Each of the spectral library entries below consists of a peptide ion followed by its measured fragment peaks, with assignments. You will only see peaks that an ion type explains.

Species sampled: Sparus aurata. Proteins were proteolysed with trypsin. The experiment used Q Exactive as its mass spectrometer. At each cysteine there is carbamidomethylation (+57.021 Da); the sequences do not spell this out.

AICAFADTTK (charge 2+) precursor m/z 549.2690
- pic 84.081 intensité 31 (imm. K-NH3)
- pic 86.097 intensité 90 (imm. L/I)
- pic 88.040 intensité 3 (imm. D)
- pic 120.081 intensité 19 (imm. F)
- pic 129.102 intensité 32 (y1-H2O)
- pic 130.086 intensité 10 (y1-NH3)
- pic 133.043 intensité 44 (imm. C(cam))
- pic 147.112 intensité 21 (y1)
- pic 157.133 intensité 100 (a2)
- pic 185.128 intensité 22 (b2)
- pic 204.079 intensité 20 (internal CA-CO)
- pic 217.081 intensité 5 (internal DT)
- pic 219.112 intensité 4 (internal AF)
- pic 232.074 intensité 17 (internal CA)
- pic 248.160 intensité 8 (y2)
- pic 331.196 intensité 3 (y3-H2O)
- pic 334.139 intensité 3 (internal FAD)
- pic 345.158 intensité 7 (b3)
- pic 349.207 intensité 12 (y3)
- pic 379.142 intensité 11 (internal CAF)
- pic 448.201 intensité 5 (y8-H2O++)
- pic 457.206 intensité 7 (y8++)
- pic 464.233 intensité 11 (y4)
- pic 535.271 intensité 17 (y5)
- pic 682.337 intensité 30 (y6)
- pic 753.375 intensité 23 (y7)
- pic 896.384 intensité 3 (y8-NH3)
- pic 913.405 intensité 31 (y8)
Confidence: 99%

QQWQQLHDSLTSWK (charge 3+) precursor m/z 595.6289
- pic 129.102 intensité 33 (y1-H2O)
- pic 130.086 intensité 25 (y1-NH3)
- pic 147.112 intensité 34 (y1)
- pic 159.091 intensité 100 (imm. W)
- pic 173.128 intensité 8 (internal SL-CO)
- pic 187.143 intensité 11 (internal LT-CO)
- pic 197.128 intensité 8 (internal LT-H2O)
- pic 201.122 intensité 8 (internal SL)
- pic 215.138 intensité 10 (internal LT)
- pic 239.113 intensité 14 (b2-H2O)
- pic 240.097 intensité 22 (b2-NH3)
- pic 251.149 intensité 7 (internal LH)
- pic 257.123 intensité 9 (b2)
- pic 315.144 intensité 11 (internal QW)
- pic 333.191 intensité 13 (y2)
- pic 420.223 intensité 9 (y3)
- pic 426.174 intensité 9 (b3-NH3)
- pic 487.238 intensité 15 (y8++)
- pic 521.270 intensité 9 (y4)
- pic 523.742 intensité 8 (b8-H2O++)
- pic 567.258 intensité 11 (b9-H2O++)
- pic 589.622 intensité 18 (precursor-H2O+++)
- pic 589.956 intensité 22 (precursor-NH3+++)
- pic 599.299 intensité 11 (y10-NH3++)
- pic 662.833 intensité 9 (y11-H2O++)
- pic 663.327 intensité 27 (y11-NH3++)
- pic 681.307 intensité 10 (b5-H2O)
- pic 721.392 intensité 10 (y6)
- pic 764.878 intensité 10 (y12++)
- pic 794.391 intensité 10 (b6-H2O)
- pic 836.411 intensité 23 (y7)
- pic 973.469 intensité 21 (y8)
- pic 1086.552 intensité 7 (y9)
Confidence: 99%

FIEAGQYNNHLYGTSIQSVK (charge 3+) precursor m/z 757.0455
- pic 233.164 intensité 100 (a2)
- pic 257.123 intensité 8 (internal AGQ)
- pic 261.158 intensité 35 (b2)
- pic 333.212 intensité 10 (y3)
- pic 359.190 intensité 45 (internal GTSI)
- pic 390.200 intensité 7 (b3)
- pic 461.269 intensité 8 (y4)
- pic 661.384 intensité 5 (y6)
- pic 812.406 intensité 6 (y14++)
- pic 819.454 intensité 13 (y8)
- pic 940.464 intensité 16 (y17++)
- pic 982.516 intensité 23 (y9)
- pic 995.980 intensité 10 (y18-H2O++)
- pic 1004.984 intensité 16 (y18++)
- pic 1095.602 intensité 11 (y10)
- pic 1232.660 intensité 6 (y11)
Confidence: 99%

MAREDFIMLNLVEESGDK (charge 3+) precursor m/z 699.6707
- pic 147.112 intensité 38 (y1)
- pic 185.164 intensité 16 (internal LV-CO)
- pic 200.138 intensité 21 (internal LN-CO)
- pic 201.122 intensité 20 (internal VE-CO)
- pic 213.159 intensité 13 (internal LV)
- pic 228.133 intensité 42 (internal LN)
- pic 229.117 intensité 11 (internal VE)
- pic 319.159 intensité 15 (y3)
- pic 406.191 intensité 40 (y4)
- pic 517.222 intensité 11 (y5-H2O)
- pic 535.233 intensité 23 (y5)
- pic 603.251 intensité 31 (b5)
- pic 646.264 intensité 15 (y6-H2O)
- pic 664.274 intensité 75 (y6)
- pic 667.828 intensité 11 (b11++)
- pic 750.319 intensité 65 (b6)
- pic 763.342 intensité 91 (y7)
- pic 835.409 intensité 21 (a7)
- pic 863.402 intensité 100 (b7)
- pic 876.426 intensité 36 (y8)
- pic 966.447 intensité 18 (a8)
- pic 973.440 intensité 13 (y9-NH3)
- pic 990.468 intensité 50 (y9)
- pic 994.443 intensité 91 (b8)
- pic 1079.531 intensité 11 (a9)
- pic 1086.525 intensité 10 (y10-NH3)
- pic 1103.551 intensité 18 (y10)
- pic 1107.525 intensité 18 (b9)
- pic 1221.570 intensité 27 (b10)
Confidence: 99%